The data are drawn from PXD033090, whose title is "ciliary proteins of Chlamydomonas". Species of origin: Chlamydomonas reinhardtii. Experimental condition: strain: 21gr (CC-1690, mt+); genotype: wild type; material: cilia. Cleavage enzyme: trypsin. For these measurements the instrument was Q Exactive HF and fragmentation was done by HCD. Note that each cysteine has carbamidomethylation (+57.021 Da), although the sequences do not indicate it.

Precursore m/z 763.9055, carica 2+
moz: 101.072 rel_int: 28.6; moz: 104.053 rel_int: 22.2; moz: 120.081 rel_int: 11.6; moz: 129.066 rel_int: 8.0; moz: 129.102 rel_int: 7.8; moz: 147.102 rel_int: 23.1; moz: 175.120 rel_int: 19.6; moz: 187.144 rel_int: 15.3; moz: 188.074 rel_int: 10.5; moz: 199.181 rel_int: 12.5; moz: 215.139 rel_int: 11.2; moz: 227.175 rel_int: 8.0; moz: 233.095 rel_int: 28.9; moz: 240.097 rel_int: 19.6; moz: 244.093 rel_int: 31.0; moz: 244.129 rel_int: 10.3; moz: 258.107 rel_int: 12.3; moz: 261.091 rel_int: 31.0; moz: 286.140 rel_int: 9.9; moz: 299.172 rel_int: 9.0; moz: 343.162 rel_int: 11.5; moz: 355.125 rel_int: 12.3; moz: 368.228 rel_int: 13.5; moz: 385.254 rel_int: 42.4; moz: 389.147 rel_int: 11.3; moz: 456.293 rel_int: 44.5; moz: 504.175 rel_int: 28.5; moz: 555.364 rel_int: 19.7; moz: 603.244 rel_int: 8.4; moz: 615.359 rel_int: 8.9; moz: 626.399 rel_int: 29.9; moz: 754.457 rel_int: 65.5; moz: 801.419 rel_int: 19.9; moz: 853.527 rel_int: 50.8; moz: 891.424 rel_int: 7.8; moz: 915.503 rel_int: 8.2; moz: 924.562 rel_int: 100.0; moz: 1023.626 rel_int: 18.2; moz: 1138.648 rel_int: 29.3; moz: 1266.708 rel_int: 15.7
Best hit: MEQDVAVQAVAPLR
Estimated confidence: 99%
Calculated monoisotopic mass: 1525.7923 Da; Explained intensity: 80%; Backbone bonds with an ion: 11 of 13; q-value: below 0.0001; Residues whose order the peaks leave open: M1-E2, P12-L13
Annotated peaks:
175.120 y1
385.254 y3
456.293 y4
555.364 y5
626.399 y6
754.457 y7
853.527 y8
924.562 y9
1023.626 y10
1138.648 y11
1266.708 y12
261.091 b2
389.147 b3
504.175 b4
603.244 b5
368.228 y3-NH3
233.095 a2
240.097 int(EQ-H2O)
244.093 int(QD)
258.107 int(EQ)
286.140 int(DVA)
299.172 int(AVQ)
343.162 int(QDV)
101.072 imm(Q)
104.053 imm(M)